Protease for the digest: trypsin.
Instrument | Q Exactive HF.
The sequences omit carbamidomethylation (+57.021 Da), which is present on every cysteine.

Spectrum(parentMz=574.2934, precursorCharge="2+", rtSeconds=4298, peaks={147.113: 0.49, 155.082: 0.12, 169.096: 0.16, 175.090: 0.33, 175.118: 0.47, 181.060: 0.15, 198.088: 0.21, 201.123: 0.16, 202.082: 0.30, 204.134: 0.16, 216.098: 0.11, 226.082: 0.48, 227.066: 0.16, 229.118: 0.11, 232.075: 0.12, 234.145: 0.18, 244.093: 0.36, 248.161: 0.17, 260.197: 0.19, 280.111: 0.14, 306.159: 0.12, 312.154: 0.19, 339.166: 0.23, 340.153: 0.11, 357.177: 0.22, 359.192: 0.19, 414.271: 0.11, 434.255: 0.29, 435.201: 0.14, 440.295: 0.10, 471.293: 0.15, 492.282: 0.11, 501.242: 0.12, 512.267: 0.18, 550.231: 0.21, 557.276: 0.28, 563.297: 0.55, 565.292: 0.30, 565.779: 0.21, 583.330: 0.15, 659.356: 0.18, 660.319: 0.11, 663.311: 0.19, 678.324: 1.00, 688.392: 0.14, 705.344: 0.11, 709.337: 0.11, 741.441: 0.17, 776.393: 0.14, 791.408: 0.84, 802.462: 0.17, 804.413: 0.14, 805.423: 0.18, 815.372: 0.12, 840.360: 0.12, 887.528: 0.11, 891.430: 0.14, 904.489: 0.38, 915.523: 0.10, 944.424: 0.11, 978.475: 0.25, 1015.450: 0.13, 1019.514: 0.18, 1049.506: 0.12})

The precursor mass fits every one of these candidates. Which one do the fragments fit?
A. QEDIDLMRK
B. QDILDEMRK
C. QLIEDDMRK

B

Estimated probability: 99%
Ions assigned:
y1	147.113
int. DI-CO	201.123
a2	216.098
b2-H2O	226.082
b2-NH3	227.066
int. DI	229.118
b2	244.093
b3-H2O	339.166
b3-NH3	340.153
b3	357.177
y3	434.255
b8(2+)	501.242
y4	563.297
precursor-H2O(2+)	565.292
precursor-NH3(2+)	565.779
y5-H2O	660.319
y5	678.324
y6	791.408
y7	904.489
y8	1019.514